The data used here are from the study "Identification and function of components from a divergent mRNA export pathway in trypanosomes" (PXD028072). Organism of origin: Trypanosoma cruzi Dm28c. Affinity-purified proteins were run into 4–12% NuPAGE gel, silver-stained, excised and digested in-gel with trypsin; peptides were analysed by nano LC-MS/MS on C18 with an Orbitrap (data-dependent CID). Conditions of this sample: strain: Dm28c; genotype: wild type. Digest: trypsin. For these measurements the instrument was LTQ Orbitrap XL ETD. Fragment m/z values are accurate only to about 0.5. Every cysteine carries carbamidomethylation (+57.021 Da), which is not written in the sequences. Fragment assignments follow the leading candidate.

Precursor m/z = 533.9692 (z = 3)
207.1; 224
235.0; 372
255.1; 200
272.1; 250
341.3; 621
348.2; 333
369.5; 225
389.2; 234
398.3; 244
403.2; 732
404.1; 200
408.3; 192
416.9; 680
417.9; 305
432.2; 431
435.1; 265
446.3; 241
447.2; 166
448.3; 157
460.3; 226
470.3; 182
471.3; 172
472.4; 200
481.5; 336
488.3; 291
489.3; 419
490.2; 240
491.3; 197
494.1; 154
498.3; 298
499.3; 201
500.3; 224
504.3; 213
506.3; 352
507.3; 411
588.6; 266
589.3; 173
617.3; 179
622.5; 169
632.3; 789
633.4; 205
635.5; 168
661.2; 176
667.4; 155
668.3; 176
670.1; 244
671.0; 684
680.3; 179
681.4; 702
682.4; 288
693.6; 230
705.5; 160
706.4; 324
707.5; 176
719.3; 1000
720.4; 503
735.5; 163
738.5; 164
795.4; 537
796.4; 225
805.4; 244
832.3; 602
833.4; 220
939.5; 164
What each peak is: 681.4 y7, 341.3 y7(2+), 738.5 y8 +G, 369.5 y8(2+), 795.4 y9 +G, 622.5 y13(2+), 671.0 y14(2+) +P, 272.1 b5(2+), 706.4 b6 +Y, 805.4 b7 +V, 403.2 b7(2+), 432.2 b8(2+) +G, 460.3 b9(2+) +G, 398.3 y9(2+) or y4-H2O, 682.4 y7 13C, 707.5 b6 13C, 796.4 y9 13C
Assignment: MKPVSYVGGPAPVVAK (90%)
Modifications: none; Formula: C74H122N18O19S; Precursor error: +0.2 ppm; Backbone bonds with an ion: 7 of 15; Organism: Trypanosoma cruzi; Observed mass: 1598.886 Da; Order not fixed by the main ion series: M1-K2, V4-S5, P10-K16